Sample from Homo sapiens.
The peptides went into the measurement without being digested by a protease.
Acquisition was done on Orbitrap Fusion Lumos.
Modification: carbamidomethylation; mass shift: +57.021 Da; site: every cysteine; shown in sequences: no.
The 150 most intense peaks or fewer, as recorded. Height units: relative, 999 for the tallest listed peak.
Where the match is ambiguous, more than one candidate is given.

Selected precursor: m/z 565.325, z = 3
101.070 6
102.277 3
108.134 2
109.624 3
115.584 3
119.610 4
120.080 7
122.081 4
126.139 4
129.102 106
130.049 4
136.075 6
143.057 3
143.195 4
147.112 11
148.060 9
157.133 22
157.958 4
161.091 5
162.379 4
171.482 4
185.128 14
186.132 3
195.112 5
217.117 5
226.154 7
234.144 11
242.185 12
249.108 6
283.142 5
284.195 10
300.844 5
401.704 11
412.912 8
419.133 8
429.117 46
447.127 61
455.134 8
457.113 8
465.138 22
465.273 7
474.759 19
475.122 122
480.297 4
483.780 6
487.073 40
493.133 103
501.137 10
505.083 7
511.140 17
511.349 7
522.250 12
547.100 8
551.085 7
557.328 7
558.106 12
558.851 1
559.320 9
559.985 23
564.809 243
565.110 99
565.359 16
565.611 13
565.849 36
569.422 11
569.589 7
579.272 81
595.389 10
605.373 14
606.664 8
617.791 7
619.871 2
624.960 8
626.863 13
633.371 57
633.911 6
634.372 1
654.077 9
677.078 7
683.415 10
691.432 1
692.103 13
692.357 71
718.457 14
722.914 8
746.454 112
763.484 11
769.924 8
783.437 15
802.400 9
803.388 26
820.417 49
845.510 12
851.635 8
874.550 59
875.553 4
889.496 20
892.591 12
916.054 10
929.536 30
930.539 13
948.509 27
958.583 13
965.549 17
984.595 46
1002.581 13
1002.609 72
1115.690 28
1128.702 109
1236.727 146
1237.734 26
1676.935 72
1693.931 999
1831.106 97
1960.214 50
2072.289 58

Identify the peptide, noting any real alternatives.
RIYSILKQIGSGGSSK, probability 99%

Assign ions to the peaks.
101.070 [Imm-Q] | 129.102 [y1-H2O+] | 136.075 [Imm-Y] | 147.112 [y1+] | 161.091 [y3++] | 217.117 [y2-NH3+] | 234.144 [y2+] | 401.704 [y9-H2O++] | 474.759 [y10++] | 522.250 [y6+] | 559.320 [precursor-H2O+++] | 579.272 [y7+] | 605.373 [a5+] | 633.371 [b5+] | 634.372 [b5+ isotope] | 692.357 [y8+] | 718.457 [a6+] | 746.454 [b6+] | 802.400 [y9-H2O+] | 803.388 [y9-NH3+] | 820.417 [y9+] | 874.550 [b7+] | 875.553 [b7+ isotope] | 948.509 [y10+] | 984.595 [b8-H2O+] | 1002.609 [b8+] | 1115.690 [b9+]

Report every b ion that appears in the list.
b5, b6, b7, b8 and b9.